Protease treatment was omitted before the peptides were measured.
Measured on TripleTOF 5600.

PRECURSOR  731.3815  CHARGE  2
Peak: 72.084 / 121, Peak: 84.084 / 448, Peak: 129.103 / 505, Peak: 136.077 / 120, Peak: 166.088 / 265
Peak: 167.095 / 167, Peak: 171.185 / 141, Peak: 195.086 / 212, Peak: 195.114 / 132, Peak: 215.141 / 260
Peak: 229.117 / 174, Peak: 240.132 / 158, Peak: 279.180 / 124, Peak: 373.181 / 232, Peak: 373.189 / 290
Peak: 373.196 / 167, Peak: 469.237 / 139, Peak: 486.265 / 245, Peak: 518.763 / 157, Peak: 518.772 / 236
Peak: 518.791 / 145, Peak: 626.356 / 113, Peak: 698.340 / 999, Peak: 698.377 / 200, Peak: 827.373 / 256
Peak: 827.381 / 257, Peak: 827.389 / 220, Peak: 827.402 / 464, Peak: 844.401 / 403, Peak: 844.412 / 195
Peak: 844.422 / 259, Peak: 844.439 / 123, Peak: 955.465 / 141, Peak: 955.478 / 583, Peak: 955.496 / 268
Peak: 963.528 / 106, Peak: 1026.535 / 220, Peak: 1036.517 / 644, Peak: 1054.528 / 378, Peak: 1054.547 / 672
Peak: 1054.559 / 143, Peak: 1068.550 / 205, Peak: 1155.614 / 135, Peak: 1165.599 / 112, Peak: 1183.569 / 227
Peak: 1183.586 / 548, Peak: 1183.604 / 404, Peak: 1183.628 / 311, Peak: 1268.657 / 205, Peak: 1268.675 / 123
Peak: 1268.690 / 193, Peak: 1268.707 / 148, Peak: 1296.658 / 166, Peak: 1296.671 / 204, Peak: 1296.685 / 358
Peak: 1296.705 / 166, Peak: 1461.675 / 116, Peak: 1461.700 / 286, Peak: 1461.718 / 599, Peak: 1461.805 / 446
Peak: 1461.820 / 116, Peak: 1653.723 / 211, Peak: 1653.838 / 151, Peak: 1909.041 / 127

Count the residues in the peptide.
Length: 12 residues.

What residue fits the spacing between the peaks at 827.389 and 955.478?
The spacing comes out at 128.089. That corresponds to lysine (K), residue mass 128.095.

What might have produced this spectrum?
SERLPDEKVELF
Assignment confidence: very high, 99%
Other possibilities: none close

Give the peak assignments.
166.09 y_1
373.18 b_3
486.27 b_4
698.34 b_6
827.39 b_7
955.48 b_8
1054.55 b_9
1183.60 b_10
1296.69 b_11
469.24 b_4-NH3
518.77 b_9-H2O^2
1165.60 b_10-H2O
1268.68 a_11

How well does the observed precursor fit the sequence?
Calculation gives m/z 731.3828, hence an error of -1.8 ppm.

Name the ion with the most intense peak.
Ion b_6 is the peak at m/z 698.340: the first 6 residues (SERLPD), charge 1+.

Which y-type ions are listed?
y1.

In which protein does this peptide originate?
Pericentriolar material 1 protein (PCM1, Q15154), residues 386 to 397.